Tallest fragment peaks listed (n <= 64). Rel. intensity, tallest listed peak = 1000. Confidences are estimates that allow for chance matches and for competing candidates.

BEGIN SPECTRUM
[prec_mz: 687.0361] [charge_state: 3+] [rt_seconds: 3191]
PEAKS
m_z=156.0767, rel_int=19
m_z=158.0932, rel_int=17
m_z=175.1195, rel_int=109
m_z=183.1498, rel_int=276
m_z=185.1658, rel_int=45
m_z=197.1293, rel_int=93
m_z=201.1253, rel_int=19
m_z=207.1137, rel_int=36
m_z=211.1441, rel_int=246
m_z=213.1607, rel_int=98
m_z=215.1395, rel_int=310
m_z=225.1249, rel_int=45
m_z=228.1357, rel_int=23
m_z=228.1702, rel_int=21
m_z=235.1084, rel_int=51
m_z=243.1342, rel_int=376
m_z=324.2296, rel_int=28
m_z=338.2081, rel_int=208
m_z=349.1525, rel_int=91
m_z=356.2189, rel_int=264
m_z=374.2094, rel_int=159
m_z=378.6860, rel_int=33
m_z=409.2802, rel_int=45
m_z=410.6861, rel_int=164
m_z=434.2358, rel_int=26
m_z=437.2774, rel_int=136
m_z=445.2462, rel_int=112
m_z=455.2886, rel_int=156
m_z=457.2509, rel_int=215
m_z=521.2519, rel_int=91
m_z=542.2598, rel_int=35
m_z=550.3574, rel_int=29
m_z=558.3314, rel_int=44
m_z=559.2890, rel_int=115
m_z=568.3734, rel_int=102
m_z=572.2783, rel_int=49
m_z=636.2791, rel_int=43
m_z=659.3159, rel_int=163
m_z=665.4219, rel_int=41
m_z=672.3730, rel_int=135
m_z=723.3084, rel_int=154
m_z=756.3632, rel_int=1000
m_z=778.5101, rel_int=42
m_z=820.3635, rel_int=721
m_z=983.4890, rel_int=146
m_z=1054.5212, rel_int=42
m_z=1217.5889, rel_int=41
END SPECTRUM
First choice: ELLVLPIYANLPSDM[Oxidation]QAR (99%)
Elemental formula: C92H151N23O28S
Monoisotopic mass: 2058.0820 Da
Precursor mass error: +2.2 ppm
Bonds covered: 11 of 17
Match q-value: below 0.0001
Species: Homo sapiens
Measured neutral mass: 2058.086 Da
Order not fixed by the main ion series: E1-L2, Y8-L11, M15-A17
Peak assignments:
y1-NH3 158.0932
y1 175.1195
int. LP-CO 183.1498
int. LV-CO 185.1658
int. YA-CO 207.1137
int. LP 211.1441
int. LV 213.1607
a2 215.1395
b2-H2O 225.1249
int. NL 228.1357
int. YA 235.1084
b2 243.1342
int. LPI 324.2296
b3-H2O 338.2081
int. YAN 349.1525
b3 356.2189
int. PIY 374.2094
y7-CH4SO²⁺ 378.6860
y7²⁺ 410.6861
b4-H2O 437.2774
int. PIYA 445.2462
b4 455.2886
y4-CH4SO 457.2509
y4 521.2519
b5-H2O 550.3574
int. PIYAN 559.2890
b5 568.3734
y5-CH4SO 572.2783
y5 636.2791
y6-CH4SO 659.3159
b6 665.4219
int. PIYANL 672.3730
y6 723.3084
y7-CH4SO 756.3632
b7 778.5101
y7 820.3635
y9-CH4SO 983.4890
y11-CH4SO 1217.5889

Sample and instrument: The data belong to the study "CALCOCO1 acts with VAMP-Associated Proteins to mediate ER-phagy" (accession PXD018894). Biological source: Homo sapiens. Recorded for this sample: strain: Flp-In T-REx HEK293; material: cell lysate; genotype: stable expression of EGFP-CALCOCO1; treatment: bait: EGFP-CALCOCO1; extract: GFP immunoprecipitate. The protease used was trypsin. Note that the data were acquired on Q Exactive with HCD fragmentation.